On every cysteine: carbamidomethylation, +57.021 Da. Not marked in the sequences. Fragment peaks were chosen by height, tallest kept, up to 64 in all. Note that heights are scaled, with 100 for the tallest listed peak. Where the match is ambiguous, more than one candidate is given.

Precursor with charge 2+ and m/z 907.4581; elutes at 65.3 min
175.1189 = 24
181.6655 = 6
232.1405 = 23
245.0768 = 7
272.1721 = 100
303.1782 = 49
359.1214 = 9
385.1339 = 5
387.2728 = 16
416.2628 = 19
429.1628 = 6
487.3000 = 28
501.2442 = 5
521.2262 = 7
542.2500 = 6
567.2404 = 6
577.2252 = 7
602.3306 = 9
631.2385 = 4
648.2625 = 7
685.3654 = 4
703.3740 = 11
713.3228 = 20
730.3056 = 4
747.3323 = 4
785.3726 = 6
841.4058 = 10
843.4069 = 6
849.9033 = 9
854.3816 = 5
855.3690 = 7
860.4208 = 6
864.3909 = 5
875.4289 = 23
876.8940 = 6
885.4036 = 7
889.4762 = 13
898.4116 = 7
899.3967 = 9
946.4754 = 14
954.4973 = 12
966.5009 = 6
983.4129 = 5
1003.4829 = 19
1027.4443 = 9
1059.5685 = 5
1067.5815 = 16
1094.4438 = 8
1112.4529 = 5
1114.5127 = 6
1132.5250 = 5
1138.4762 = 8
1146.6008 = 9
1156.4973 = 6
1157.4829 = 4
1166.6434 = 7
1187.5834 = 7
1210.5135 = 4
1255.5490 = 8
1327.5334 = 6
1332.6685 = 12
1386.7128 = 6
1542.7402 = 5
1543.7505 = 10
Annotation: 175.1189: y1, 272.1721: y2, 359.1214: int(DEN), 501.2442: y4, 577.2252: b5, 631.2385: b6-NH3, 648.2625: b6, 703.3740: y13-NH3 2+, 713.3228: y6, 730.3056: b7-NH3, 747.3323: b7, 841.4058: y7, 860.4208: b8, 954.4973: y8, 1067.5815: y9, 1166.6434: y10, 1542.7402: b14
Ranking: {"FDENAAVIIKPDNDPR": "99%"}
Formula: C79H124N22O27
Theoretical neutral mass: 1812.9006 Da
Precursor mass error: +0.6 ppm
Matched intensity: 36%
Cleavages seen: 9 of 15
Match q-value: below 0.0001
Source protein: Large ribosomal subunit protein uL14 (rplN, P9WHD9)
Protein positions: 79-94
Protein's organism: Mycobacterium tuberculosis
Neutral mass: 1812.902 Da

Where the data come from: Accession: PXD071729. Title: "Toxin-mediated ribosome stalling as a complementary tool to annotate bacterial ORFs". Taxon: Mycobacterium tuberculosis H37Rv. The proteins had been digested by trypsin. Measurements were performed with Orbitrap Eclipse as the instrument.